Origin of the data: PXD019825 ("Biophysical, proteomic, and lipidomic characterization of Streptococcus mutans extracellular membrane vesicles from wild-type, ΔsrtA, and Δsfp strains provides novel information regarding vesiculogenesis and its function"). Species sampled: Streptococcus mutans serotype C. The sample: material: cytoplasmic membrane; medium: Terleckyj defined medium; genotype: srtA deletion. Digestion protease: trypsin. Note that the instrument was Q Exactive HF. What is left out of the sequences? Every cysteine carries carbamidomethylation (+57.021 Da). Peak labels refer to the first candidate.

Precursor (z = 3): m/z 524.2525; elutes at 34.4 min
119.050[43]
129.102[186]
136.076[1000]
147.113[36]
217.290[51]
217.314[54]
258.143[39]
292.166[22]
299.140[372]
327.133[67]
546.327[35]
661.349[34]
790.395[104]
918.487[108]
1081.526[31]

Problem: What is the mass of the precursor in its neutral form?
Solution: Taking the proton mass 1.00728 off the m/z and then multiplying by 3 gives 1569.736 Da.

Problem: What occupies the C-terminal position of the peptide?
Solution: That is lysine (K).

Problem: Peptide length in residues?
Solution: 12 amino acid residues.

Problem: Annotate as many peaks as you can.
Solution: {"y(1) +K": 147.113, "y(5)": 546.327, "y(6) +D": 661.349, "y(7) +E": 790.395, "y(8) +K": 918.487, "b(2) +YY": 327.133, "y(1)-H2O": 129.102, "y(2)-NH3": 258.143, "a(2)": 299.140, "int YK": 292.166, "imm. Y": 136.076}

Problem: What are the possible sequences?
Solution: YYYYKEDGTLQK
Conf.: 99%
Also possible: none

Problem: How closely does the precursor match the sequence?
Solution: The deviation from the calculated m/z of 524.2523 is +0.3 ppm.

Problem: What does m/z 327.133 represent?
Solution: m/z 327.133 is labelled b(2), which refers to the first 2 residues (YY), charge 1+.

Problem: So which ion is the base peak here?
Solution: m/z 136.076 represents imm. Y, namely the immonium ion of tyrosine.

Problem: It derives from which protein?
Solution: Glucosyltransferase-SI (gtfC, P13470), residues 194 to 205.